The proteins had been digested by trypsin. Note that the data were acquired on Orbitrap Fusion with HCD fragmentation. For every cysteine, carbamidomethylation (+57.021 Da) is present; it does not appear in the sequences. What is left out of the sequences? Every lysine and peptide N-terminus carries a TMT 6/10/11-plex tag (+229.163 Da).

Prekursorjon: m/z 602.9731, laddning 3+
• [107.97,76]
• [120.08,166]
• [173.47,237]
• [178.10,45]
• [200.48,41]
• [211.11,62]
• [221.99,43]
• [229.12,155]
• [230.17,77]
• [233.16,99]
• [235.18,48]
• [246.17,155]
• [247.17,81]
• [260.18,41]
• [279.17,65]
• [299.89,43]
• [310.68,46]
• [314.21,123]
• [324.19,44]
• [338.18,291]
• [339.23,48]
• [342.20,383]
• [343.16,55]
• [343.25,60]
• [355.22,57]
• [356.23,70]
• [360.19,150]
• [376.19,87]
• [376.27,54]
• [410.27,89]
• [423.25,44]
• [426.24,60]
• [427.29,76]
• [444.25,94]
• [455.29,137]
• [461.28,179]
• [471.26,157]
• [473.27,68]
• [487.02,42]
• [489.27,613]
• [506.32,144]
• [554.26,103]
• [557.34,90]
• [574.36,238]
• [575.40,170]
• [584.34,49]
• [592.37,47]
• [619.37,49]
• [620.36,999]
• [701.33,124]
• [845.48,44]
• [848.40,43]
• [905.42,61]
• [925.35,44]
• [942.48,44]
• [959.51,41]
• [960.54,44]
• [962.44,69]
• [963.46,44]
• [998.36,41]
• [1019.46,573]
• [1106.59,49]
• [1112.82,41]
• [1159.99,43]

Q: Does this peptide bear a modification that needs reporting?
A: Nope.

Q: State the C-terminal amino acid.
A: Arginine (R)

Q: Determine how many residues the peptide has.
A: Its length is 14 residues.

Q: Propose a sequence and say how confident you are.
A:
#1 LYNPAGGGFFTDYR: 99%

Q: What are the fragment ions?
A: y2 (338.18), y4 (554.26), y5 (701.33), y6 (848.40), y7 (905.42), y8 (962.44), y9 (1019.46), b1 (343.25), b2 (506.32), b3 (620.36), b6 (845.48), b8 (959.51), b9 (1106.59), b8-NH3 (942.48), a3 (592.37), immonium F (120.08), tag ion (230.17)

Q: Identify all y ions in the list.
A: y2, y4, y5, y6, y7, y8 and y9.

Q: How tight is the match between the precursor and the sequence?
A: Theoretical m/z = 602.9719, thus error = +1.9 ppm.

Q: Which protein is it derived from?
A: Pherophorin domain-containing protein (CHLRE_06g258800v5, A0A2K3DMI5), residues 950 to 963; it is shared, with other genes numbering 1.